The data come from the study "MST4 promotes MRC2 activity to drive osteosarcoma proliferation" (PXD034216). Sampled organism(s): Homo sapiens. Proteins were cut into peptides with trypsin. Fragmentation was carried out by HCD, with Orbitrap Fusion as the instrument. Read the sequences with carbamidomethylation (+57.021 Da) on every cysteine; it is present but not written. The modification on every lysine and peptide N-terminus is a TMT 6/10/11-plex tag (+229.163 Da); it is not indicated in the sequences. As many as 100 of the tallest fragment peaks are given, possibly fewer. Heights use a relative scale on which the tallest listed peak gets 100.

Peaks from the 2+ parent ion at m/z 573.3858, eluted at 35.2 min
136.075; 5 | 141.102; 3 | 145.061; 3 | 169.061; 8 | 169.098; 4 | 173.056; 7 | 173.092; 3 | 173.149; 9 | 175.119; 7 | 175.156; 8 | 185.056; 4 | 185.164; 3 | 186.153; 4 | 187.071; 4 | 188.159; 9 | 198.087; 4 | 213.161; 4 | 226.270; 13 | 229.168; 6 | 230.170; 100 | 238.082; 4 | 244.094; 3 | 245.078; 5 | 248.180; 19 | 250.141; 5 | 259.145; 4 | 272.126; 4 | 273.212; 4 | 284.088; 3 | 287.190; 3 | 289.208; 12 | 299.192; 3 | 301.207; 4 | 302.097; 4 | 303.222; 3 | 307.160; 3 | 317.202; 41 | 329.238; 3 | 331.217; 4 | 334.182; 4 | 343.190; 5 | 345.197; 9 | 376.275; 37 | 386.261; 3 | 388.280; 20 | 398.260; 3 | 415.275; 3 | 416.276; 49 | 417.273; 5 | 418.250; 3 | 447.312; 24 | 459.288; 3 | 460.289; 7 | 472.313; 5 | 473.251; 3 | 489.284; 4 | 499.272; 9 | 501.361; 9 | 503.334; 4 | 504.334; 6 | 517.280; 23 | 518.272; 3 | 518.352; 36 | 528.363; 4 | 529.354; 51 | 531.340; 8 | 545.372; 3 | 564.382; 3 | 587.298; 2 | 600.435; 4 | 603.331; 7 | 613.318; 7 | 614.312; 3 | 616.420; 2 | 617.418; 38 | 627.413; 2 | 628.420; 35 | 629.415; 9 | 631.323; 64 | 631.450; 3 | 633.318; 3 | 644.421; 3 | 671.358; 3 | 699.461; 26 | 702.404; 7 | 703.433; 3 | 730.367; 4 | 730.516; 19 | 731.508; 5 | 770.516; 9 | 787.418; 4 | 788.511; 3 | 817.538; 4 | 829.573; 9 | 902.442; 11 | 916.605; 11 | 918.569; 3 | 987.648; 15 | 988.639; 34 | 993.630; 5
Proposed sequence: SVIVAAK (confident, 99%)
Elemental formula: C47[13C]8H98N10[15N]2O13 | Share of listed intensity explained: 43% | Bonds covered: 5 of 6 | From protein: Lipopolysaccharide-responsive and beige-like anchor protein (LRBA, P50851) | Position in protein: 1725-1731 | Species: Homo sapiens
Annotated peaks:
230.17 tag ion
289.21 a1
317.20 b1
376.28 y1
388.28 a2
398.26 b2-H2O
447.31 y2
501.36 a3
518.35 y3
529.35 b3
564.38 prec-H2O++
617.42 y4
628.42 b4
699.46 b5
829.57 y6